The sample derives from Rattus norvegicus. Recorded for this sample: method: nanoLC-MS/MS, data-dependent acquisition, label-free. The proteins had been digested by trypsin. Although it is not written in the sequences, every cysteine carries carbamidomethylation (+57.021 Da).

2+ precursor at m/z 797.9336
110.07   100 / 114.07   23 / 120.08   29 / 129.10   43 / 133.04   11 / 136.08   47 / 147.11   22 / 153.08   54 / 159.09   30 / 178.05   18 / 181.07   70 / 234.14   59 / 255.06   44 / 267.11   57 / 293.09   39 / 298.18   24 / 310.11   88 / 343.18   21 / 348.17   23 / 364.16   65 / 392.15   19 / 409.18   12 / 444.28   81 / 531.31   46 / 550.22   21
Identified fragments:
y1 +K: 147.11
y2 +S: 234.14
y4 +PL: 444.28
y5 +S: 531.31
b1 +[Carbamyl]-H: 181.07
b2 +E: 310.11
b3 +V: 409.18
y1-H2O: 129.10
a1: 153.08
SPL internal: 298.18
GWV internal: 343.18
H immonium: 110.07
W immonium: 159.09
Likeliest peptide: [Carbamyl]-HEVTGWVLVSPLSK
Match probability: 75%